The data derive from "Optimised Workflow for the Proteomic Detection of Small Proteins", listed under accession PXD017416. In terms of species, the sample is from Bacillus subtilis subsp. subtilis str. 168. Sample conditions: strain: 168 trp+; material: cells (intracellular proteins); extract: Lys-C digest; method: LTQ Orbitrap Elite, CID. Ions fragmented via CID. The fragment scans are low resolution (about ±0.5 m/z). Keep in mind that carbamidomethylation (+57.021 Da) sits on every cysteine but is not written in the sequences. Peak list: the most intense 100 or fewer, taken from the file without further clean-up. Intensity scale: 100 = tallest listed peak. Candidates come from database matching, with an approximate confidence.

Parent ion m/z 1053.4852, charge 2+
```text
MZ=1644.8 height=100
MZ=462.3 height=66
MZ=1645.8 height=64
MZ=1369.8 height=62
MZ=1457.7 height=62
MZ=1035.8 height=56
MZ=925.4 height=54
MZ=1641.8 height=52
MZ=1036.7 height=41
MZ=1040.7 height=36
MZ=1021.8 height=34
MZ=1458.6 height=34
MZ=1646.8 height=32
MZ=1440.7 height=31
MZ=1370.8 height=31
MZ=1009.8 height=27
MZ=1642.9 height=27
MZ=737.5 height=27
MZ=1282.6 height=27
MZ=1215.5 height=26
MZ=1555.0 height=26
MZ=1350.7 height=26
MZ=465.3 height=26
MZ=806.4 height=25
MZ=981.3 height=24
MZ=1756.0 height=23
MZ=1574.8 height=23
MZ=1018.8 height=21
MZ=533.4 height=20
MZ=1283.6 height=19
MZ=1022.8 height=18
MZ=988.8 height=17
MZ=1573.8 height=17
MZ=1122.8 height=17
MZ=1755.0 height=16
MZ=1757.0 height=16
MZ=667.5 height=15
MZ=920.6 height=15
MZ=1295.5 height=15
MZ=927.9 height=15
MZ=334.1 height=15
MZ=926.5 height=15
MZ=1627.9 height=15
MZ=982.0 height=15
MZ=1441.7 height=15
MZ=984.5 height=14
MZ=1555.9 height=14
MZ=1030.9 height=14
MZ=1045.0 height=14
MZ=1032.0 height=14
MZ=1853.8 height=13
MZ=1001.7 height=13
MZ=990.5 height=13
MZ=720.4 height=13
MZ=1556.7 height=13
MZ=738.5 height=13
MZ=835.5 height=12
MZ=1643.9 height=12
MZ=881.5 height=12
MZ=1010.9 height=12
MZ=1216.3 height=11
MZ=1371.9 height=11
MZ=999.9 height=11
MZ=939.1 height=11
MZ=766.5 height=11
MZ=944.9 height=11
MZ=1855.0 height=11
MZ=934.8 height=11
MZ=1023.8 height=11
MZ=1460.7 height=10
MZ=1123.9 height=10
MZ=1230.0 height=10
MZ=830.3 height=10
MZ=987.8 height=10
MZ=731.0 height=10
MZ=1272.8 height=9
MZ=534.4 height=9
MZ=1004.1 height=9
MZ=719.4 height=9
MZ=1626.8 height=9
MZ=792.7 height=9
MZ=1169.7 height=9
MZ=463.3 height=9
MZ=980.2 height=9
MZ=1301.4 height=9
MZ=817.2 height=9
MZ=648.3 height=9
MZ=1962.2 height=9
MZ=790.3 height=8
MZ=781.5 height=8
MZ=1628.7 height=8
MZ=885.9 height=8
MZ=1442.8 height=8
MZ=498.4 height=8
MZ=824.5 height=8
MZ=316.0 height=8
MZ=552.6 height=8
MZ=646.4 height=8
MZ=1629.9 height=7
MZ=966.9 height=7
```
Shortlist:
1) HDVISNASCTTNCLAPFAK (very high)
Calculated monoisotopic mass: 2104.9670 Da; Intensity explained: 46%; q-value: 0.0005; Protein match: Glyceraldehyde-3-phosphate dehydrogenase 1 (gapA, P09124); Position in protein: 144-162; Organism: Bacillus subtilis; Observed mass: 2104.956 Da; Order not shown by the fragments: H1-D2, N12-C13, P16-K19
Fragment annotation:
1644.8 → b15
462.3 → y4
1645.8 → b15 isotope
1369.8 → y12
1641.8 → y15
1021.8 → y9
1440.7 → y13
1370.8 → y12 isotope
1642.9 → y15 isotope
737.5 → b7
1282.6 → y11 or b12-H2O
1555.0 → y14
465.3 → b4
806.4 → y7 or b8-H2O
533.4 → y5
1022.8 → y9 isotope
1573.8 → b14
1122.8 → y10
1755.0 → y16
920.6 → y8
334.1 → b3-H2O
1441.7 → y13 isotope
984.5 → b9
1555.9 → y14 isotope
1853.8 → y17
720.4 → b7-NH3
738.5 → b7 isotope
1855.0 → y17 isotope
1460.7 → b13
1123.9 → y10 isotope
719.4 → b7-H2O
1626.8 → b15-H2O
463.3 → y4 isotope
648.3 → b6-H2O
824.5 → b8
552.6 → b5
646.4 → y6